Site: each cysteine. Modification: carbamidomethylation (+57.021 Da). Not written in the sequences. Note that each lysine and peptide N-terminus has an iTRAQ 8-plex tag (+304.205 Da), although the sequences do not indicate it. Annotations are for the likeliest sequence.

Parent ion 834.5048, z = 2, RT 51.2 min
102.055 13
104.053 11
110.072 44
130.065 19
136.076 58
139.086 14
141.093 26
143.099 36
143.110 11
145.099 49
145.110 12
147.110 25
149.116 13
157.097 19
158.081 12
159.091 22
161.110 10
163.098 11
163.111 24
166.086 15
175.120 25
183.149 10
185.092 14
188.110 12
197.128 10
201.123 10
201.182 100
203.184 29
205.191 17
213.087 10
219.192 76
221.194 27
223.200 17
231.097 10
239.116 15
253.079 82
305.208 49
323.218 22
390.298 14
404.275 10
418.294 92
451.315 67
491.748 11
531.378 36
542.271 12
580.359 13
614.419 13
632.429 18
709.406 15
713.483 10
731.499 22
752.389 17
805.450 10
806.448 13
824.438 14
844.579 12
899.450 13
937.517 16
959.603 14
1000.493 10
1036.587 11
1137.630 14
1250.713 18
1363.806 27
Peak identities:
- 102.055: immonium E
- 390.298: a(1)
- 418.294: b(1)
- 451.315: y(1)
- 531.378: b(2)
- 580.359: y(2)
- 614.419: b(3)-18
- 632.429: b(3)
- 709.406: y(3)
- 713.483: b(4)-18
- 731.499: b(4)
- 824.438: y(4)
- 844.579: b(5)
- 937.517: y(5)
- 959.603: b(6)
- 1036.587: y(6)
- 1137.630: y(7)
- 1250.713: y(8)
Candidate: LLTVIDEEK - 99%
Modified residues: only the fixed ones
Molecular formula: C61[13C]14H130N16[15N]2O23
Calculated monoisotopic mass: 1666.9967 Da
Intensity explained: 27%
Cleavages seen: 8 of 8

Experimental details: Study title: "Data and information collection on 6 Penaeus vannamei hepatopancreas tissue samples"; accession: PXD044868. The sample originates from Penaeus vannamei. Recorded for this sample: material: hepatopancreas; treatment: white spot syndrome virus infection; time: 12 h post infection. Proteolysis: trypsin. Tandem mass spectra were obtained on Q Exactive HF.